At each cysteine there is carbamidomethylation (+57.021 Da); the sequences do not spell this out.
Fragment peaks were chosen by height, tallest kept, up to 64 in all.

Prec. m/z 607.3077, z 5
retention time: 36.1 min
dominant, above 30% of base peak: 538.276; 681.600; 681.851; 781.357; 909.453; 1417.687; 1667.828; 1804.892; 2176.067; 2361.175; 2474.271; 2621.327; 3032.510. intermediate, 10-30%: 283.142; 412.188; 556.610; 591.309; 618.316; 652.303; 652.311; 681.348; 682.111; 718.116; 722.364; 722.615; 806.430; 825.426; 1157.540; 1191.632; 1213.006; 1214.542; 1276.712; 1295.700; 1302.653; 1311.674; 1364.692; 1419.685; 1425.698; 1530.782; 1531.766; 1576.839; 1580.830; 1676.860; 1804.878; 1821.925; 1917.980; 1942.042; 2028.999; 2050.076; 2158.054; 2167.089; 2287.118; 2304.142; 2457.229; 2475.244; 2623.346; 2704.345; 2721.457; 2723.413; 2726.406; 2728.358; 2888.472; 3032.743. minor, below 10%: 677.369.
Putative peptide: FYTFLGKEEIHHLIEEHKENPHER
Estimated probability: 99%
Formula: C138H202N38O40 | Theoretical neutral mass: 3031.4941 Da | Precursor mass error: +2.7 ppm | Intensity explained: 54% | Bonds covered: 14 of 23 | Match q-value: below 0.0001 | Source protein: Tyrosine--tRNA ligase (tyrS, A0A3M7L9R5) | Position in protein: 274-297 | Protein's organism: Chryseobacterium nematophagum | Neutral mass: 3031.502 Da
Peak assignments:
ion	m/z
a2+	283.142
b3+	412.188
y4+	538.276
y13+++	556.610
y5+	652.311
y6+	781.357
y20+++	825.426
y7+	909.453
y9-H2O+	1157.540
y21-NH3++	1302.653
y11+	1417.687
y12+	1530.782
y13+	1667.828
y14+	1804.878
y15+	1917.980
y16-H2O+	2028.999
y17-H2O+	2158.054
y17+	2176.067
y18-NH3+	2287.118
y18+	2304.142
y19+	2361.175
y20-NH3+	2457.229
y20+	2474.271
y21+	2621.327
y22-H2O+	2704.345
precursor+	3032.510

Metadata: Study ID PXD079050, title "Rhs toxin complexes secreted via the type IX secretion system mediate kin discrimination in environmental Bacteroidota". Sample from Chryseobacterium nematophagum. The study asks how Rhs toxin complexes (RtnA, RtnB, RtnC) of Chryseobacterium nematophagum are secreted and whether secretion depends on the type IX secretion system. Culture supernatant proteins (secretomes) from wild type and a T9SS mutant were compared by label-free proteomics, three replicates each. Sample conditions: material: culture supernatant (secreted proteins); time: overnight culture; extract: TCA precipitation. Peptides were generated by digestion with trypsin. Measured on timsTOF HT.